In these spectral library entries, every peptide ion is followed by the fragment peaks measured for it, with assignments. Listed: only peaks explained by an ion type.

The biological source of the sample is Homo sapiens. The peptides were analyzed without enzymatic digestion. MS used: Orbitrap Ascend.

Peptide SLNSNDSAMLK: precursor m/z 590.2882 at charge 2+
129.10 / 0.05 <y_1-H2O> | 130.09 / 0.05 <y_1-NH3> | 147.11 / 0.05 <y_1> | 173.13 / 0.93 <a_2> | 201.12 / 0.12 <b_2> |
260.20 / 0.09 <y_2> | 391.24 / 0.08 <y_3> | 549.31 / 0.09 <y_5> | 664.33 / 0.12 <y_6> | 778.38 / 0.19 <y_7> |
865.41 / 0.38 <y_8> | 962.43 / 0.41 <y_9-NH3> | 979.45 / 1.00 <y_9>
Assignment confidence: secure